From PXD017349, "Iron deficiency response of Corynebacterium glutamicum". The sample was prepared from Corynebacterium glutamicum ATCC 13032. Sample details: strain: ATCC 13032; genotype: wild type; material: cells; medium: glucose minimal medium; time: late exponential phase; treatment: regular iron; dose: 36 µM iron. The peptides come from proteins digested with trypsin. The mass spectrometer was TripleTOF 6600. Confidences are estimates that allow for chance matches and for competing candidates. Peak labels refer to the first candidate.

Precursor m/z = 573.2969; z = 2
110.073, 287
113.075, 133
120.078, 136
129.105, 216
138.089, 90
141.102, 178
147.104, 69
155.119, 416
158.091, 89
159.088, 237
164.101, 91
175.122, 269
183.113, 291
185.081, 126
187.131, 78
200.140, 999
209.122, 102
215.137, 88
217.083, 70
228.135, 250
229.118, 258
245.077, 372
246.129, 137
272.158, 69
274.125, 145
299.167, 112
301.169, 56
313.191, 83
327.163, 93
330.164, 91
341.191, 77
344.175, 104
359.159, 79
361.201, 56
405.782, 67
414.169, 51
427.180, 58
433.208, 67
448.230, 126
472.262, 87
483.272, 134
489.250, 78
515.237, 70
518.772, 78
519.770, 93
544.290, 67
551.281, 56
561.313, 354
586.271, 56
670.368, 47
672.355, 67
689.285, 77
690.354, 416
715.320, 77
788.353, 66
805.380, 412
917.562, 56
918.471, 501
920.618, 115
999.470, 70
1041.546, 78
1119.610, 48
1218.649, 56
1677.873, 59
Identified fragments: 175.122 = y1, 361.201 = y2, 448.230 = y3, 561.313 = y4, 690.354 = y5, 805.380 = y6, 918.471 = y7, 228.135 = b2, 158.091 = y1-NH3, 344.175 = y2-NH3, 544.290 = y4-NH3, 272.158 = y4-H2O++, 672.355 = y5-H2O, 788.353 = y6-NH3, 200.140 = a2, 217.083 = DE-CO internal, 229.118 = ID internal, 245.077 = DE internal, 330.164 = ELS internal
Sequences that fit:
1. NIIDELSWR: 0.90
Modified residues: none | Calculated mass: 1144.5877 Da | Precursor error: -7.3 ppm | Explained intensity: 49% | Bond coverage: 7 of 8 | Taxon: Corynebacterium glutamicum | Residues the ladder does not order: N1-I2